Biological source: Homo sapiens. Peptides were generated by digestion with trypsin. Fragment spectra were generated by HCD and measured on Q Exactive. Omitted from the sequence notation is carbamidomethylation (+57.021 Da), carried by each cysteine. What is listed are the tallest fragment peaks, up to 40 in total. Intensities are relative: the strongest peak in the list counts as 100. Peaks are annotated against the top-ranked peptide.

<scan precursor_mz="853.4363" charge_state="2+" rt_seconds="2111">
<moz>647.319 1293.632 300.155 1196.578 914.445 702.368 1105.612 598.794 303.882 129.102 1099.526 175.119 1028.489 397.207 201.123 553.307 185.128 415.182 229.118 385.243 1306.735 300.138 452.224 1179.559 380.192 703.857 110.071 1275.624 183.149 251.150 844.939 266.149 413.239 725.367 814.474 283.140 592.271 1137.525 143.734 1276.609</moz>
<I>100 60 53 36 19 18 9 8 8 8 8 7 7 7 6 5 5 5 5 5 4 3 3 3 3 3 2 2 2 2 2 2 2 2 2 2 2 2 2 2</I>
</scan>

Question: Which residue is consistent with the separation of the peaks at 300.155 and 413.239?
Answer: Observed difference: 113.084. Matching residue: leucine or isoleucine (L/I). Residue mass: 113.084.

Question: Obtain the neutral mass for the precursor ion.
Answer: That works out to 1704.858 Da: (m/z − 1.00728) × 2.

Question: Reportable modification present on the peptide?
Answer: No.

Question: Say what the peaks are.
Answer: y1 = 175.119, y4 = 452.224, y6 = 702.368, y8 = 914.445, y9 = 1028.489, y10 = 1099.526, y11 = 1196.578, y11^2+ = 598.794, y12 = 1293.632, y12^2+ = 647.319, y13^2+ = 703.857, b2 = 185.128, b3 = 300.155, b4 = 413.239, y11-NH3 = 1179.559, y12-H2O = 1275.624, y12-NH3 = 1276.609, a4 = 385.243, int DL-CO = 201.123, int DL = 229.118, int HI = 251.150, int PPA = 266.149, int PAN = 283.140, int PPAN = 380.192, int ADLP = 397.207, int PPANPD = 592.271, immonium H = 110.071

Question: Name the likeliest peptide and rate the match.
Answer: IADLPPANPDHIGGYR
Assignment confidence: 99%
Close rivals: none